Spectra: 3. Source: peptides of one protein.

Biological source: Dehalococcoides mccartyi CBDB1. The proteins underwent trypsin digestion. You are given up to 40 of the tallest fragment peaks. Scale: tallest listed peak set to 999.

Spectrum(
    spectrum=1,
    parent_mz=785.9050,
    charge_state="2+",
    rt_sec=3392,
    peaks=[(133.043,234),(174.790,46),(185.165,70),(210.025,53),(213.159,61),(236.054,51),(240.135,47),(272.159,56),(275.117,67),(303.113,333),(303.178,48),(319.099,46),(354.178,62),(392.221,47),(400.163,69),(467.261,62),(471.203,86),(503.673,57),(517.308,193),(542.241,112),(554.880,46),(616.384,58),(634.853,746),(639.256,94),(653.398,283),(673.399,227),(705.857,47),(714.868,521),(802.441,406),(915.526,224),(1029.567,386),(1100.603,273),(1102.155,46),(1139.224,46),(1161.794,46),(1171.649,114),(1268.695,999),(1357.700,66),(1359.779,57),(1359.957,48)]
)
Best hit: AAC(+57.02)PAANIEGVTLQR 99%
Interpreted peaks: immonium C(cam) = 133.04; int. PAA = 240.14; a3 = 275.12; b3 = 303.11; y2 = 303.18; int. PAAN = 354.18; b4 = 400.16; int. PAANI = 467.26; b5 = 471.20; y4 = 517.31; b6 = 542.24; y5 = 616.38; y12^2 = 634.85; b7-NH3 = 639.26; y6 = 673.40; y13-H2O^2 = 705.86; y13^2 = 714.87; y7 = 802.44; y8 = 915.53; y9 = 1029.57; y10 = 1100.60; y11 = 1171.65; y12 = 1268.70

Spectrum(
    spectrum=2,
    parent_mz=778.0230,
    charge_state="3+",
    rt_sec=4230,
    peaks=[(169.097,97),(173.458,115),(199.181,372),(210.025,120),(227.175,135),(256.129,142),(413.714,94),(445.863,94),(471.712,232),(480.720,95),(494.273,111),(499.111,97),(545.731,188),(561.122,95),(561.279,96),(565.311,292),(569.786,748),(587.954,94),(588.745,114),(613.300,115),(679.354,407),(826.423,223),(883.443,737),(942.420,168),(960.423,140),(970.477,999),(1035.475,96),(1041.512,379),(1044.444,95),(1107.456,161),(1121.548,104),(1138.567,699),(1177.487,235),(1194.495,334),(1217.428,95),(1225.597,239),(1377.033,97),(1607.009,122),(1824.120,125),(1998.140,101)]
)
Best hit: IIGPNC(+57.02)M(+15.99)GTM(+15.99)SPASGFNATFAR 99%
Interpreted peaks: int. PA = 169.10; a2 = 199.18; b2 = 227.18; int. SPA = 256.13; y7^2 = 413.71; y4 = 494.27; y11-NH3^2 = 561.28; y5 = 565.31; y11^2 = 569.79; y12^2 = 613.30; y6 = 679.35; y7 = 826.42; y8 = 883.44; b9-H2O = 942.42; b9 = 960.42; y9 = 970.48; y10 = 1041.51; y20-H2O^2 = 1044.44; b10 = 1107.46; y11-NH3 = 1121.55; y11 = 1138.57; b11 = 1194.50; y12 = 1225.60

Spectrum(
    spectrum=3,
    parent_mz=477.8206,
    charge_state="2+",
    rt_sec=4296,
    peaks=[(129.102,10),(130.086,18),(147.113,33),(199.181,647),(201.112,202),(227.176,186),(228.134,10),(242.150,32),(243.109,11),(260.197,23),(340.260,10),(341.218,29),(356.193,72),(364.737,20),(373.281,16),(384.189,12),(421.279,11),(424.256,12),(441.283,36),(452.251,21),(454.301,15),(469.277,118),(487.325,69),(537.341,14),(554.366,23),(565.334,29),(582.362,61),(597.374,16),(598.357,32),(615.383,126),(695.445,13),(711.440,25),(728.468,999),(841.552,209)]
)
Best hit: IILQNLIK 99%
Interpreted peaks: y1-H2O = 129.10; y1-NH3 = 130.09; y1 = 147.11; a2 = 199.18; b2 = 227.18; int. NL = 228.13; int. LQ = 242.15; int. QN = 243.11; y2 = 260.20; b3 = 340.26; int. NLI = 341.22; int. LQN = 356.19; y6^2 = 364.74; y3 = 373.28; y7^2 = 421.28; int. ILQN = 469.28; y4 = 487.33; a5 = 554.37; b5-NH3 = 565.33; b5 = 582.36; y5-NH3 = 598.36; y5 = 615.38; b6 = 695.45; y6-NH3 = 711.44; y6 = 728.47; y7 = 841.55

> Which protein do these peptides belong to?
Acetyl-CoA synthetase (cbdbA1077, A0A916KMQ7).

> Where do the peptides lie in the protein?
IILQNLIK (28-35), IIGPNCMGTMSPASGFNATFAR (127-148), AACPAANIEGVTLQR (569-583).

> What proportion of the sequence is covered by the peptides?
The protein has 891 residues and they cover 45 of them (5%).